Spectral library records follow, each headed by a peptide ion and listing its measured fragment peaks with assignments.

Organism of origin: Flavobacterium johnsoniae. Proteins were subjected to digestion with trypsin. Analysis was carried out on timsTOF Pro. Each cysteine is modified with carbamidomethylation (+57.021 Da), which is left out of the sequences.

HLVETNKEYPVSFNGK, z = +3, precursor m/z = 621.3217
223.158 / 2 "a2", 226.053 / 1, 243.149 / 1, 266.150 / 1, 283.143 / 2,
301.143 / 1, 327.158 / 5, 332.210 / 2 "b3-18", 338.101 / 2, 350.220 / 2 "b3",
366.688 / 1, 383.678 / 1, 403.223 / 4, 405.709 / 1, 411.731 / 2 "b7(2+)",
424.151 / 1, 429.175 / 1, 429.634 / 1, 435.635 / 1, 451.267 / 1,
454.242 / 1, 456.230 / 4 "y8(2+)", 462.245 / 5, 465.246 / 1 "y4", 478.657 / 1,
534.273 / 4 "y5-18", 540.245 / 2, 541.223 / 3, 543.770 / 6, 544.288 / 7,
548.771 / 2 "b9-18(2+)", 552.284 / 12 "y5", 553.609 / 1, 554.290 / 2, 559.129 / 2,
562.291 / 2 "b5-18", 585.302 / 4, 603.275 / 2, 615.311 / 1 "parent-18(3+)", 615.645 / 5 "parent-17(3+)",
615.979 / 7 "parent-17(3+) 13C", 617.824 / 2, 624.264 / 2, 652.347 / 2, 656.333 / 2,
666.978 / 1, 667.244 / 1, 668.394 / 1, 676.338 / 2 "b6-18", 678.333 / 1,
683.348 / 4 "y12-18(2+)", 684.267 / 1, 694.355 / 2 "b6", 696.889 / 1, 701.341 / 2,
705.236 / 1, 712.385 / 3, 730.379 / 1 "y7-18", 731.389 / 5, 748.399 / 48 "y7",
756.865 / 1 "y13(2+)", 773.393 / 2, 806.403 / 11 "y14(2+)", 818.324 / 2, 822.447 / 4 "b7",
826.352 / 1, 829.920 / 2 "b14(2+)", 838.388 / 1, 839.839 / 1, 862.954 / 1 "y15(2+)",
864.416 / 3, 893.452 / 1 "y8-18", 898.335 / 1, 911.481 / 6, 922.296 / 3,
933.474 / 16 "b8-18", 951.502 / 15 "b8", 957.514 / 5, 961.470 / 1, 985.508 / 3,
995.452 / 1, 999.485 / 2, 1019.556 / 1, 1022.496 / 1 "y9-18", 1037.436 / 1,
1040.511 / 3 "y9", 1041.488 / 7, 1051.524 / 4, 1080.407 / 1, 1114.541 / 22 "b9",
1135.529 / 1, 1192.585 / 1, 1211.620 / 4 "b10", 1384.690 / 3, 1593.822 / 3 "y14-18",
1612.836 / 3, 1626.910 / 4, 1833.504 / 4, 1861.950 / 100 "parent", 1863.944 / 24
Match probability: 0.99

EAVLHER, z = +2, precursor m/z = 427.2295
207.075 / 2, 212.103 / 1, 221.617 / 2, 224.104 / 3, 234.126 / 1,
237.135 / 1, 241.130 / 3, 252.097 / 6, 256.141 / 3, 267.108 / 3,
269.124 / 13, 272.171 / 100, 273.170 / 2, 277.657 / 5 "y4(2+)", 281.162 / 9,
282.149 / 4 "b3-18", 284.135 / 2, 299.184 / 2, 304.159 / 10 "y2", 309.155 / 7,
316.151 / 2, 320.168 / 2, 332.162 / 1, 337.189 / 5, 347.175 / 1,
362.191 / 2, 365.184 / 4, 369.177 / 2, 378.179 / 3, 380.189 / 3,
382.207 / 5, 389.154 / 2, 397.170 / 12, 397.222 / 2, 406.195 / 4,
416.215 / 1, 417.169 / 2, 424.198 / 15 "y3-17", 434.210 / 3, 441.221 / 55 "y3",
445.162 / 1, 449.160 / 2, 452.214 / 4, 467.176 / 2, 470.225 / 3,
471.240 / 1, 474.230 / 8, 493.201 / 7, 494.191 / 1, 494.275 / 1,
501.224 / 2, 504.293 / 3, 506.222 / 2, 507.310 / 6, 509.282 / 4,
511.214 / 13, 513.274 / 2, 522.303 / 1, 532.208 / 5, 532.290 / 2 "b5-18",
537.278 / 7 "y4-17", 539.253 / 2, 549.233 / 6, 554.305 / 87 "y4", 556.305 / 1,
564.299 / 1, 566.256 / 2, 567.236 / 6, 584.264 / 10, 587.317 / 15,
597.290 / 2, 636.350 / 4 "y5-17", 653.376 / 48 "y5", 658.354 / 11, 663.360 / 1,
668.337 / 5, 679.299 / 1, 695.306 / 2, 695.364 / 1, 707.383 / 1 "y6-17",
724.408 / 16 "y6", 727.384 / 2, 732.382 / 3, 734.386 / 1, 735.395 / 3,
738.339 / 12, 741.386 / 3, 755.370 / 4, 782.381 / 33, 791.364 / 5,
835.446 / 5, 841.522 / 2, 869.399 / 7, 971.406 / 2, 1009.557 / 5,
1041.460 / 2, 1264.644 / 2
Match probability: 0.99